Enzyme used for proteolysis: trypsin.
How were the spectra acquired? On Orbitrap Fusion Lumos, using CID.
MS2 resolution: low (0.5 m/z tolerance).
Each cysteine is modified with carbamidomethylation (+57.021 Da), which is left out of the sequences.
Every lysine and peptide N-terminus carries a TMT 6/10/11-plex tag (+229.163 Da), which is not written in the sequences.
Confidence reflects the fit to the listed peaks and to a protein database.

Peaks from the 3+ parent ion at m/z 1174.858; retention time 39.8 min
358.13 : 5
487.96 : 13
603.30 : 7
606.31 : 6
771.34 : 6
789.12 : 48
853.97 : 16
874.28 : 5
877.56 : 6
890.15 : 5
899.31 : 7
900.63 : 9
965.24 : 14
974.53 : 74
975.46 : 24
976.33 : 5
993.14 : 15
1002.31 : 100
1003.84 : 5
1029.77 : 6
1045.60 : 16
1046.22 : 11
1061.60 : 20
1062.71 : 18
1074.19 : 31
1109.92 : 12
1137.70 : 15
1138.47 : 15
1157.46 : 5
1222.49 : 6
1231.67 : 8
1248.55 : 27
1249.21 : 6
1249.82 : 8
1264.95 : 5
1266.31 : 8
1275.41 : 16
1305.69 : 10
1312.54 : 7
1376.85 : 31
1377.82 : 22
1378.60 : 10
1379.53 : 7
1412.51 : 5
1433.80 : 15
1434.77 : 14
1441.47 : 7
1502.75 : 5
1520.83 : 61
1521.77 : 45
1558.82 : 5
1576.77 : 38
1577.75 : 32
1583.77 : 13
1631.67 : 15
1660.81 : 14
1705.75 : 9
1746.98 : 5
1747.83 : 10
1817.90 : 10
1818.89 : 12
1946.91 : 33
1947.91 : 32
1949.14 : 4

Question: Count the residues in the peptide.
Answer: 34 residues in total.

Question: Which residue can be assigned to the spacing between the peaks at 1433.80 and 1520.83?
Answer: The peaks are 87.03 apart, matching serine (S) with residue mass 87.03.

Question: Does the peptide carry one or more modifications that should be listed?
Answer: No.

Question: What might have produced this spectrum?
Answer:
  QPGSTAQYDAGAGSPEAEPTDSDSPPSSSADASR [99%]

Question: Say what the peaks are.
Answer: 606.31 -> y6; 877.56 -> y9; 974.53 -> y10; 487.96 -> y10^2+; 1061.60 -> y11; 1576.77 -> y16; 789.12 -> y16^2+; 1705.75 -> y17; 1002.31 -> y20^2+; 1074.19 -> y22^2+; 1109.92 -> y23^2+; 1138.47 -> y24^2+; 1312.54 -> y27^2+; 1412.51 -> y29^2+; 1305.69 -> b11; 1433.80 -> b13; 1520.83 -> b14; 1746.98 -> b16; 1817.90 -> b17; 1946.91 -> b18; 1275.41 -> b24^2+; 1631.67 -> b32^2+; 1558.82 -> y16-H2O; 993.14 -> y20-H2O^2+; 900.63 -> b17-H2O^2+; 965.24 -> b18-H2O^2+; 1266.31 -> b24-H2O^2+; 1045.60 -> y21^2+ or b8-NH3; 1231.67 -> b23^2+ or b10-NH3; 1376.85 -> y28^2+ or b12; 975.46 -> y10 iso1; 1434.77 -> b13 iso1; 1521.77 -> b14 iso1; 1577.75 -> y16 iso1; 1818.89 -> b17 iso1; 1947.91 -> b18 iso1

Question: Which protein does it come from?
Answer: Cyclin-G-associated kinase (GAK, O14976), residues 757 to 790.